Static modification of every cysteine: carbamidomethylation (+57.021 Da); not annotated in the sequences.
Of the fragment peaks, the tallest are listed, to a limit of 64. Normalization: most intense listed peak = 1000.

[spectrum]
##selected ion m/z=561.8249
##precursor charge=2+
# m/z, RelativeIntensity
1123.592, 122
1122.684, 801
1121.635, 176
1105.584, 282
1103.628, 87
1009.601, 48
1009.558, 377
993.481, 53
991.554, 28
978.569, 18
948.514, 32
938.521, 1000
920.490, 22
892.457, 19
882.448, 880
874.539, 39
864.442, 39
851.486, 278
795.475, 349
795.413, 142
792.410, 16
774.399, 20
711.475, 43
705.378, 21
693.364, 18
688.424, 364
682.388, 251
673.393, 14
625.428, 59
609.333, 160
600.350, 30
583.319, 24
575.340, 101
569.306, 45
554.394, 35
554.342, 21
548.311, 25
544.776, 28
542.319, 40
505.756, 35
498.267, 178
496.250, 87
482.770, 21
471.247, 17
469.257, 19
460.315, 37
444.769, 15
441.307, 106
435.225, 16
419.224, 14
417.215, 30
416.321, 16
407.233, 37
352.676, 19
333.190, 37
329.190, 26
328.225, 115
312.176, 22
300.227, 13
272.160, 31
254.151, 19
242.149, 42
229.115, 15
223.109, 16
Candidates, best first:
#1 LASYLDK(hib)VK - medium, 75%
#2 LASYLDKVK(hib) - very low, 15%
These differ only in where the modification sits.
Precursor neutral mass: 1121.635 Da
Explained peaks under the best match:
mz,ion
938.521,y7
1009.558,y8
688.424,y5
851.486,y6
575.340,y4
542.319,int. LDK(hib)V
460.315,y3
272.160,b3
417.215,b4-H2O
991.554,y8-H2O
548.311,b5
254.151,b3-H2O
435.225,b4

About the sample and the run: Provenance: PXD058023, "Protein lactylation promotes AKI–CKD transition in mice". Organism(s): Mus musculus. Recorded for this sample: material: kidney. The protease used was trypsin. Analysis was carried out on timsTOF Pro. Fragment peaks have been charge-reduced to 1+ wherever their charge could be determined.